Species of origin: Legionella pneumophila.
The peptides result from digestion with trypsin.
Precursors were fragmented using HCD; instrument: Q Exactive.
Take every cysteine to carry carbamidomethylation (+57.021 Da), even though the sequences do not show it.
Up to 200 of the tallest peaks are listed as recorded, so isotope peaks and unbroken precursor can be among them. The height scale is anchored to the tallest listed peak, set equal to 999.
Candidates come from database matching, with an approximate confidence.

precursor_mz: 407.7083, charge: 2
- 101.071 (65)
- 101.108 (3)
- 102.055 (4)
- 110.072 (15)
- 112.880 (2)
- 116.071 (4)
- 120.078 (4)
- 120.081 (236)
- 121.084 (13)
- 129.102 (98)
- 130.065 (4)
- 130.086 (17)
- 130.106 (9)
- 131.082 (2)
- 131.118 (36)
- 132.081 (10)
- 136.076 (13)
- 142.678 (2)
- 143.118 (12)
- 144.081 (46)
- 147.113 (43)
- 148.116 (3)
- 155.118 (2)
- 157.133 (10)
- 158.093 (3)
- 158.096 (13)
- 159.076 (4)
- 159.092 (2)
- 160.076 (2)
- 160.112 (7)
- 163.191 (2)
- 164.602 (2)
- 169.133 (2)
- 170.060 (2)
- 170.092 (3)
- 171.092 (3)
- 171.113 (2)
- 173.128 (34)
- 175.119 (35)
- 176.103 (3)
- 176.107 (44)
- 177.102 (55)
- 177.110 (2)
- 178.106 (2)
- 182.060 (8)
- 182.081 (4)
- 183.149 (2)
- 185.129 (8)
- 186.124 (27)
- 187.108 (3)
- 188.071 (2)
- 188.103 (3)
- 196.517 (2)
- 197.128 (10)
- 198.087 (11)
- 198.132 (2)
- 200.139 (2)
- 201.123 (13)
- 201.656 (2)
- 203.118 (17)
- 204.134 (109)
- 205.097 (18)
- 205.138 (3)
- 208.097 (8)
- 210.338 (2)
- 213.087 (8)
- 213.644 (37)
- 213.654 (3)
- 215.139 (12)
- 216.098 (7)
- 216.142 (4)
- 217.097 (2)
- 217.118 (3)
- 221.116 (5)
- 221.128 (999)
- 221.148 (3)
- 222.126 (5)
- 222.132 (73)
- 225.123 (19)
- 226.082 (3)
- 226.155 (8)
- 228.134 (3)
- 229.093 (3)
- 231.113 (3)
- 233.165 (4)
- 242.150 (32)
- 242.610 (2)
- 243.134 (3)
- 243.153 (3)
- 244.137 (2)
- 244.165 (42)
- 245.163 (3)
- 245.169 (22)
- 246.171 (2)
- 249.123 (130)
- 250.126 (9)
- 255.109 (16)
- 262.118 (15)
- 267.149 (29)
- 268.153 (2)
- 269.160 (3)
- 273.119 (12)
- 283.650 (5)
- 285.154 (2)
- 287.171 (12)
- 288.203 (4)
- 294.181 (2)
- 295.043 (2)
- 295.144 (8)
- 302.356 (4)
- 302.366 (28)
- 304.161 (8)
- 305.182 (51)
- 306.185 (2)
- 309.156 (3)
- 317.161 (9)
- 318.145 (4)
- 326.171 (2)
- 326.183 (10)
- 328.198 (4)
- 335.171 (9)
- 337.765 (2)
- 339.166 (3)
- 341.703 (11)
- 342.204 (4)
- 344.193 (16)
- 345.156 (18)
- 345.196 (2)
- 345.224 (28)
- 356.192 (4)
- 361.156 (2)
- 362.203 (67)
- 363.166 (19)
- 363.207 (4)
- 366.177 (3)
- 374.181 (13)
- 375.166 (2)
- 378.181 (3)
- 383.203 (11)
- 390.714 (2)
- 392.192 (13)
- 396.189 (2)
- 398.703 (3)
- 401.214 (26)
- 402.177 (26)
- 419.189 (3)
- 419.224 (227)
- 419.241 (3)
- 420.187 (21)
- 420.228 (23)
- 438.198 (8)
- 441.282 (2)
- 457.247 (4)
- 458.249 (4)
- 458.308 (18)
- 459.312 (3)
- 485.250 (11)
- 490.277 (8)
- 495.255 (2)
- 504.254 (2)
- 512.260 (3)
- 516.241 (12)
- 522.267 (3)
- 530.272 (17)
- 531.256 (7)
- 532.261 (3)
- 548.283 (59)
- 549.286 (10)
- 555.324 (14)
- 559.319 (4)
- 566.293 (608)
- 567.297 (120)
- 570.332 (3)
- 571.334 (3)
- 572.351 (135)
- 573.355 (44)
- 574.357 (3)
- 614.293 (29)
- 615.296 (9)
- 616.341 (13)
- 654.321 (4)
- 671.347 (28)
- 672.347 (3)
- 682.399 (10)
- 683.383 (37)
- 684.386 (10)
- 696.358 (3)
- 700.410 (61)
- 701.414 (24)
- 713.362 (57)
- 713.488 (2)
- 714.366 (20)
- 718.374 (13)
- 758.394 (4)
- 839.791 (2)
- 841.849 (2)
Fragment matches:
147.113  y1
204.134  y2
305.182  y3
362.203  y4
419.224  y5
566.293  y6
283.650  y6²⁺
713.362  y7
249.123  b2
396.189  b3
129.102  y1-H2O
130.086  y1-NH3
186.124  y2-H2O
187.108  y2-NH3
287.171  y3-H2O
344.193  y4-H2O
401.214  y5-H2O
548.283  y6-H2O
231.113  b2-H2O
378.181  b3-H2O
221.128  a2
398.703  p-H2O²⁺
131.082  int. GT-CO
159.076  int. GT
177.102  int. FG-CO
198.087  int. GGT-H2O
205.097  int. FG
216.098  int. GGT
262.118  int. FGG
267.149  int. FF-CO
273.119  int. GGTG
295.144  int. FF
363.166  int. FGGT
101.108  imm(K)
120.081  imm(F)
121.084  imm(F) iso1
130.106  y1-H2O iso1
148.116  y1 iso1
178.106  int. FG-CO iso1
205.138  y2 iso1
222.132  a2 iso1
250.126  b2 iso1
268.153  int. FF-CO iso1
306.185  y3 iso1
345.196  y4-H2O iso1
363.207  y4 iso1
420.228  y5 iso1
549.286  y6-H2O iso1
567.297  y6 iso1
714.366  y7 iso1
Match: TFFGGTGK
Probability correct: 99%
Chemical formula: C38H55N9O11
Precursor mass error: -0.1 ppm
Protein: Protein HflK (hflK, A0A378K252)
Position in protein: 36-43
Observed mass: 813.402 Da